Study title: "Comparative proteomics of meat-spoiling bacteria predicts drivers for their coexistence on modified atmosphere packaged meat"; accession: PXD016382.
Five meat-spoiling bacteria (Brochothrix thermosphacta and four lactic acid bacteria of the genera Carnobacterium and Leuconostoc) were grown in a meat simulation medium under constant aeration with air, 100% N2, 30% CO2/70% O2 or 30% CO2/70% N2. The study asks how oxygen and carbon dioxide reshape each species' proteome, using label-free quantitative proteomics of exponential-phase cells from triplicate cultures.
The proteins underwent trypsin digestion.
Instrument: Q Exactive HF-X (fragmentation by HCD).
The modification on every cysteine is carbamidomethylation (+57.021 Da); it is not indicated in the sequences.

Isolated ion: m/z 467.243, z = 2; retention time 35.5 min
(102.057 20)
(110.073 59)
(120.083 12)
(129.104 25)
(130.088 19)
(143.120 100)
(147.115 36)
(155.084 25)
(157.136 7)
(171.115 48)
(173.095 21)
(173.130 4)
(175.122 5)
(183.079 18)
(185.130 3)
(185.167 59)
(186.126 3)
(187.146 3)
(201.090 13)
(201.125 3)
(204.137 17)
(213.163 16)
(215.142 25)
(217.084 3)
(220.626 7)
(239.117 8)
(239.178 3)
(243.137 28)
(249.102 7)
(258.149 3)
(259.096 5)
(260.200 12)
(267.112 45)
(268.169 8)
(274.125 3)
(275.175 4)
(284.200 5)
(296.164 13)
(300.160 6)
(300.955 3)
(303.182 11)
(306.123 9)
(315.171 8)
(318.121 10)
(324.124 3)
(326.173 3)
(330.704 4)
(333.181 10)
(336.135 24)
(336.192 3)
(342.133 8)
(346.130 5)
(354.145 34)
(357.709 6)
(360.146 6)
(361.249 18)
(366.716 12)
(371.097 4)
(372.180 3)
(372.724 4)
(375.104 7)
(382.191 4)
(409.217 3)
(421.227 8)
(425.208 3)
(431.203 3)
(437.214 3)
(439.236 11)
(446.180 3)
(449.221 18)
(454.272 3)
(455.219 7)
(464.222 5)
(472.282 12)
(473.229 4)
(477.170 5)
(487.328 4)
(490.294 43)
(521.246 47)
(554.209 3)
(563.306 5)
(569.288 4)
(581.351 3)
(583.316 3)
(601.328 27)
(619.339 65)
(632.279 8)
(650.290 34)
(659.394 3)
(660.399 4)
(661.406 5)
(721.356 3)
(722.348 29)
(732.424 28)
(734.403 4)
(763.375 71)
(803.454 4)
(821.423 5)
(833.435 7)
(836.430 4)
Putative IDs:
1) AVLEGMEGK (prob. 0.90)
Formula: C39H68N10O14S
Explained intensity: 33%
Cleavages seen: 7 of 8
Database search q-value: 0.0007
Observed mass: 932.471 Da
Stretches of unproven order: A1-V2
Fragment matches:
mz,ion
102.057,imm. E
129.104,y1-H2O
130.088,y1-NH3
143.120,a2
147.115,y1
171.115,b2
186.126,y2-H2O
204.137,y2
284.200,b3
300.160,internal-LEG
315.171,y3-H2O
333.181,y3
382.191,y7++
431.203,internal-LEGM
464.222,y4
521.246,y5
632.279,y6-H2O
650.290,y6
763.375,y7